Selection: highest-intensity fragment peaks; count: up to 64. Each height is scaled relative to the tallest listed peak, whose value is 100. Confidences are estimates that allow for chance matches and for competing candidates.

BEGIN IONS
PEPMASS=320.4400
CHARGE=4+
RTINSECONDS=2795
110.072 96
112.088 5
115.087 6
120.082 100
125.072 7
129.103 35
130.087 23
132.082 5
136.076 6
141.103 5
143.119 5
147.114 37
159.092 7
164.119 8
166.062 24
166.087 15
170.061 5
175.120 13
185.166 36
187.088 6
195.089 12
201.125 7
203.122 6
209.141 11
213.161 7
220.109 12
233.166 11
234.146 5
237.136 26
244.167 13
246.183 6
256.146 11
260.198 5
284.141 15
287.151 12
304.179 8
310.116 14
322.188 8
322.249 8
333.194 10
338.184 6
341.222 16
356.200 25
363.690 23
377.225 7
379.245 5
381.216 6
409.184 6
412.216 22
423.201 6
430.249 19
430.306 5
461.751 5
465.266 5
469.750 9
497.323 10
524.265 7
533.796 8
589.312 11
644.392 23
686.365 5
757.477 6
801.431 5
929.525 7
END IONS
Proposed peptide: LVHGDIFRPPK
Certainty: 99%
Runners-up: none close
PTMs: none | Formula: C60H95N17O14 | Precursor mass error: +5.0 ppm | Bond coverage: 8 of 10 | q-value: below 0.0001 | Measured neutral mass: 1277.731 Da
Fragment ions:
147.114 y1
244.167 y2
341.222 y3
497.323 y4
644.392 y5
757.477 y6
379.245 y6²⁺
929.525 y8
465.266 y8²⁺
533.796 y9²⁺
356.200 y9³⁺
213.161 b2
129.103 y1-H2O
130.087 y1-NH3
185.166 a2
195.089 HG internal
209.141 VH-CO internal
237.136 VH internal
304.179 FR internal
310.116 HGD internal
409.184 VHGD internal
423.201 HGDI internal
110.072 imm. H
112.088 imm. R-NH3
120.082 imm. F

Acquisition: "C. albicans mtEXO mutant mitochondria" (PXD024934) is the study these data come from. Sample source (organism): Candida albicans. Experimental condition: material: isolated mitochondria; extract: FASP trypsin digest. Protease for the digest: trypsin. Instrument: LTQ Orbitrap Elite, HCD.